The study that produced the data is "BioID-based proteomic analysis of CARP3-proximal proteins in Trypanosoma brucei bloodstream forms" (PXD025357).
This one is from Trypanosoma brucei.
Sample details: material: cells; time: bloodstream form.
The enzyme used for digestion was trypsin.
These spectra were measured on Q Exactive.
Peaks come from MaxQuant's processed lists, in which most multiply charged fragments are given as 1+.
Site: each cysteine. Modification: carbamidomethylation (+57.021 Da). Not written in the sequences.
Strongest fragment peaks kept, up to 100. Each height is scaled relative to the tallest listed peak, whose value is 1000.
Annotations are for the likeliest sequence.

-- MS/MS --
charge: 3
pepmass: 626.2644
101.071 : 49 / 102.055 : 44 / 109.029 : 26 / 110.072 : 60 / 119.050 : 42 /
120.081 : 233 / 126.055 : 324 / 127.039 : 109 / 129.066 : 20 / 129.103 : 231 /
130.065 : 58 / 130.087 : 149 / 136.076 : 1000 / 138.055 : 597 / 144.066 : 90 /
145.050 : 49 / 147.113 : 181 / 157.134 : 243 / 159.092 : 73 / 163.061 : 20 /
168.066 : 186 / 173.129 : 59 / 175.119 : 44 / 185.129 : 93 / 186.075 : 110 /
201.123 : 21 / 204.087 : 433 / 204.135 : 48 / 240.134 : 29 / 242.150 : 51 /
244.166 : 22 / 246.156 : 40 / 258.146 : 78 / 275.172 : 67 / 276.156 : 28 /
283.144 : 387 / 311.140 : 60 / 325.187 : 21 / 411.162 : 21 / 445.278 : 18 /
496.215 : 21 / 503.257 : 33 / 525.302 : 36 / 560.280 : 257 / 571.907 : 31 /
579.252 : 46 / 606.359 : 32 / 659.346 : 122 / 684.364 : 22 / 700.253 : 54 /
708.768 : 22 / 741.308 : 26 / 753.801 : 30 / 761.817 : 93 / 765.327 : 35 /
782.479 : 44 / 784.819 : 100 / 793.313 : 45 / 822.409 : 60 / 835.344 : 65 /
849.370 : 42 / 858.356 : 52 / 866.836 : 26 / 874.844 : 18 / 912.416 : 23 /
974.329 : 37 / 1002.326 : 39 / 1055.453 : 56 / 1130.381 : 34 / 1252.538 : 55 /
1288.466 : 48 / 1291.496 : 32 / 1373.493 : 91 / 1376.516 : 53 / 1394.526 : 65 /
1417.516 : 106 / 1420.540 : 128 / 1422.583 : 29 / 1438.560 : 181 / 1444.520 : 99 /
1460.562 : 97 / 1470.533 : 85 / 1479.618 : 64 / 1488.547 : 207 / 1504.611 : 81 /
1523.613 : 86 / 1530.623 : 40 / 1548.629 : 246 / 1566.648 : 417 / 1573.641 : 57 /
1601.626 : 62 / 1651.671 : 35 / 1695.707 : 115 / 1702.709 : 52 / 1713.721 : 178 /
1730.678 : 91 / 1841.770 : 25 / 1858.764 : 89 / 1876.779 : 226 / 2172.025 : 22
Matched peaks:
147.113 y1
276.156 y2
1422.583 y11
1479.618 y12
1566.648 y13
1713.721 y14
571.907 y14³⁺
311.140 b2
835.344 b7
1002.326 b8
1130.381 b9
1417.516 b11
1488.547 b12
1601.626 b13
1730.678 b14
129.103 y1-H2O
130.087 y1-NH3
258.146 y2-H2O
1548.629 y13-H2O
1695.707 y14-H2O
700.253 b11-H2O²⁺
1470.533 b12-H2O
283.144 a2
974.329 a8
1460.562 a12
1573.641 a13
1876.779 p
157.134 internal AI-CO
185.129 internal AI
411.162 internal SGHE
101.071 imm(Q)
102.055 imm(E)
110.072 imm(H)
120.081 imm(F)
136.076 imm(Y)
159.092 imm(W)
Interpretation: YFSGHENEQWTAIEK and a calcium ion in place of two protons (+37.947 Da), position not fixed by the fragments (confidence 90%)
Source protein: Variant surface glycoprotein MITAT 1.2 (P26332)
Position in protein: 326-340
Precursor neutral mass: 1875.771 Da